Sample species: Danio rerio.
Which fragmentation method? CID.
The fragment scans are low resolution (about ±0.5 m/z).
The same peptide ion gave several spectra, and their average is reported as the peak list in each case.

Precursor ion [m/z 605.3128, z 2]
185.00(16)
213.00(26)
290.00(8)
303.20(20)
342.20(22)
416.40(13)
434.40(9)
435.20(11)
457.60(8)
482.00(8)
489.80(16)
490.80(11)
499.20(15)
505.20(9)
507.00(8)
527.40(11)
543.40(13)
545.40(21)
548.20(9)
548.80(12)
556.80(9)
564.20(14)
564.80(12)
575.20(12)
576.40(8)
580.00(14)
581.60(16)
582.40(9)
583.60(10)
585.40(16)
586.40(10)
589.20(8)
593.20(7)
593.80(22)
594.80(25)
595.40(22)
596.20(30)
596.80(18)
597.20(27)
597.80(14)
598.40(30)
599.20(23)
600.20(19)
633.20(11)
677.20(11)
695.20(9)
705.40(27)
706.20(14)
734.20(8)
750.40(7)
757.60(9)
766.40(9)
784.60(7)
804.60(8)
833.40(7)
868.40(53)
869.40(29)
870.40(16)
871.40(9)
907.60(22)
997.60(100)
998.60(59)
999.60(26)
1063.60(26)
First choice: LVEYC[Carbamidomethyl]EIGVK
Estimated confidence: 99%
Mods: carbamidomethylation on C5; Monoisotopic mass: 1208.6111 Da; Cleavages seen: 8 of 9
Ion assignments: y8+ (997.60) | y8+ 13C (998.60) | y7+ (868.40) | prec-H2O++ (596.20) | y7+ 13C (869.40) | y6+ (705.40) | b9+ (1063.60) | b2+ (213.00) | b3+ (342.20) | b7+ (907.60) | y5+ (545.40) | y3+ (303.20) | y4+ (416.40) | y9++ (548.80) | y5-H2O+ (527.40) | b4+ (505.20)